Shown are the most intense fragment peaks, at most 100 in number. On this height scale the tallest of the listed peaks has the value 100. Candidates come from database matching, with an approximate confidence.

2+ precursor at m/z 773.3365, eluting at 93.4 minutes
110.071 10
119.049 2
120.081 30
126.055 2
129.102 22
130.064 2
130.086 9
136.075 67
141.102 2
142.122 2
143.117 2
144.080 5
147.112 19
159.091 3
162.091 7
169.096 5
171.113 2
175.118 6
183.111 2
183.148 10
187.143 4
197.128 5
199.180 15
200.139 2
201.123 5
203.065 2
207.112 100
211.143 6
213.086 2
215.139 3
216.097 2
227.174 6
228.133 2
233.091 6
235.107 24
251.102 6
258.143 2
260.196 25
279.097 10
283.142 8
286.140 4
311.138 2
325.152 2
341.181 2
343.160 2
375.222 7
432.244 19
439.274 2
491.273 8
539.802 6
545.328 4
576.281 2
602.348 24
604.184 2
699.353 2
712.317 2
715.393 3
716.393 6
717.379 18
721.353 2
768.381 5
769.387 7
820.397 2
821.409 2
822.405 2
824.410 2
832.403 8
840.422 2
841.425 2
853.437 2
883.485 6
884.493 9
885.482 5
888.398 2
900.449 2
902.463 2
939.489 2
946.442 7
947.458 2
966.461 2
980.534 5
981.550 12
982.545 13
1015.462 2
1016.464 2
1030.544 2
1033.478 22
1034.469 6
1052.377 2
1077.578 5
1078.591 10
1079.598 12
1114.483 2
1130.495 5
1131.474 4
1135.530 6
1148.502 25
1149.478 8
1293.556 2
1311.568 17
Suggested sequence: SFYDSNDDGIGDLK
Reliability: high
Mods: none | Molecular formula: C66H96N16O27 | Explained intensity: 63% | Cleavages seen: 12 of 13 | Organism: Mytilus edulis | Neutral mass: 1544.658 Da | Stretches of unproven order: S1-F2
Fragment assignments: y1 (147.112) | y2 (260.196) | y3 (375.222) | y4 (432.244) | y5 (545.328) | y6 (602.348) | y7 (717.379) | y8 (832.403) | y9 (946.442) | y10 (1033.478) | y11 (1148.502) | y12 (1311.568) | b2 (235.107) | y1-H2O (129.102) | y1-NH3 (130.086) | y10-H2O (1015.462) | y11-H2O (1130.495) | y11-NH3 (1131.474) | y12-H2O (1293.556) | a2 (207.112) | int GI-CO (143.117) | int GI (171.113) | int DS (203.065) | int GIG (228.133) | int YD-CO (251.102) | int YD (279.097) | int FY-CO (283.142) | int DGI (286.140) | int FY (311.138) | int DGIG (343.160) | imm. F (120.081) | imm. Y (136.075) | y10-H2O iso1 (1016.464)

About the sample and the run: Sample: Mytilus edulis. Sample details: material: digestive gland mitochondria; extract: phosphoprotein enrichment; treatment: normoxic control. Cleaved with trypsin. The instrument used was Q Exactive.